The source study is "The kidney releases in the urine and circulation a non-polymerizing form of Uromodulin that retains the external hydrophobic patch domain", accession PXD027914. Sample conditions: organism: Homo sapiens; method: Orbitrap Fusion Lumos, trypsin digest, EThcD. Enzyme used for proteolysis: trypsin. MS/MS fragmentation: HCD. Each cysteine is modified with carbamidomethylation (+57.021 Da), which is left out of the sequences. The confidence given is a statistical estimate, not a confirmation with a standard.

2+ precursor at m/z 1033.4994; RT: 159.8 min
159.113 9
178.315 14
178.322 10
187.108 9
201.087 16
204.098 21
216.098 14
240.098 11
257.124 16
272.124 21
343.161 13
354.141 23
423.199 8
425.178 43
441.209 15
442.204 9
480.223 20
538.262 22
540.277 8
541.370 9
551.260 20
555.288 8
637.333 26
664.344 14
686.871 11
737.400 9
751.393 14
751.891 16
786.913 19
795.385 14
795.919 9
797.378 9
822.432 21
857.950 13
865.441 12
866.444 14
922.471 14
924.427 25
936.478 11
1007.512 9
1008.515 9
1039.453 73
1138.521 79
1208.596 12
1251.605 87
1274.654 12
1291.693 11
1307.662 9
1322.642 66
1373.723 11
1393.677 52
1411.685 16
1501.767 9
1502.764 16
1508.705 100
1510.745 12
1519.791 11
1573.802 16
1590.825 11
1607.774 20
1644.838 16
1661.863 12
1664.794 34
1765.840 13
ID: SVNTGVDAALVDEMLASMSR
How sure: secure
Formula: C84H144N24O32S2 | Explained intensity: 55% | Bond coverage: 15 of 19 | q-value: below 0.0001 | Measured neutral mass: 2064.984 Da
Fragment annotation:
y4: 480.223
y5: 551.260
y6: 664.344
y7: 795.385
y8: 924.427
y9: 1039.453
y10: 1138.521
y11: 1251.605
y12: 1322.642
y13: 1393.677
y14: 1508.705
y15: 1607.774
y16: 1664.794
y17: 1765.840
b2: 187.108
b5-H2O: 441.209
b6-H2O: 540.277
b9-H2O: 797.378
a2: 159.113
NT internal: 216.098
GVD internal: 272.124
GVDA internal: 343.161